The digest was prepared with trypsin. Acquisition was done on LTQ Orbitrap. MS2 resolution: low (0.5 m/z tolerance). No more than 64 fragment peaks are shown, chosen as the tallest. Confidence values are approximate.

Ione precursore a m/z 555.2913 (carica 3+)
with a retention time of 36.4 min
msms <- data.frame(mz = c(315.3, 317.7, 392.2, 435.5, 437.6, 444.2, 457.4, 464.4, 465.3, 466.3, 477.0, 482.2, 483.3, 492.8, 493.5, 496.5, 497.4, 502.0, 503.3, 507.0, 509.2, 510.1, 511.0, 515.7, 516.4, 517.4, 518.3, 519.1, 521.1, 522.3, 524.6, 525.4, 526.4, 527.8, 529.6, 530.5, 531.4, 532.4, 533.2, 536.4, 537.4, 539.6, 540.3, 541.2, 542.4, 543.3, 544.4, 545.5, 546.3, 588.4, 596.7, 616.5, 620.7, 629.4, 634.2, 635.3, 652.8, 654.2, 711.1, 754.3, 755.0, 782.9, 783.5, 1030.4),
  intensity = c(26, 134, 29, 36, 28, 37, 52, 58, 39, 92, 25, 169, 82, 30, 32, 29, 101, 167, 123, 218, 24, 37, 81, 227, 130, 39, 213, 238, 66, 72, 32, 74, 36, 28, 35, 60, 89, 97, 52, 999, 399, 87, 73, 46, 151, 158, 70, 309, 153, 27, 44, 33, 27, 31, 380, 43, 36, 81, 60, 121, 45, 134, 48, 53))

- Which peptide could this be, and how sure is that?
  1) VGSLDNAHHVPGGGNVK(+6) [secure]

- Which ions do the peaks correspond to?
  634.2 → y7
515.7 → b10++
507.0 → b10-H2O++
782.9 → y16++
317.7 → y7++
503.3 → y15+++
754.3 → y15++
466.3 → b9++
539.6 → y11++
654.2 → y13++
711.1 → y14++
1030.4 → b10
635.3 → y7 13C